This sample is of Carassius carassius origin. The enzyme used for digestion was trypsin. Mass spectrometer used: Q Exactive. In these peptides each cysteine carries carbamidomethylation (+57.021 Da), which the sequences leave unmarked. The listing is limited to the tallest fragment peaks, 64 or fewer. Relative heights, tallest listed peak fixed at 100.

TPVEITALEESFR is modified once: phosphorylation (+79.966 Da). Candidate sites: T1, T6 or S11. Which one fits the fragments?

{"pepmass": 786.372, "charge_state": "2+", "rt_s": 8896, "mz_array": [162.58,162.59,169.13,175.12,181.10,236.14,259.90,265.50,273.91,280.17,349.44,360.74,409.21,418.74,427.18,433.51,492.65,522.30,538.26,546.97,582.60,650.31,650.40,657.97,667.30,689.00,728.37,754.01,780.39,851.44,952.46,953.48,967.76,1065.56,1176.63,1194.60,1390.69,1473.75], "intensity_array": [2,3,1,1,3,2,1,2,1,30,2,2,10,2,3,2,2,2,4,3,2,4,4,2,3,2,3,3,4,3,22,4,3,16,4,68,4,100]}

The modified site is T1, giving T(+79.97)PVEITALEESFR. With the modification on T1 there is a fit to y8 at 952.46 and y10 at 1194.60; with it on T6 there is not. Agreement with y6 at 780.39, y8 at 952.46 and y10 at 1194.60 is found for T1 but not for S11.

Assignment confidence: 99%
Fragment assignments: y1 (175.12), b2-H3PO4 (181.10), b3-H3PO4 (280.17), b4-H3PO4 (409.21), b5-H3PO4 (522.30), y4 (538.26), y5 (667.30), y6 (780.39), y8 (952.46), y9 (1065.56), y10 (1194.60)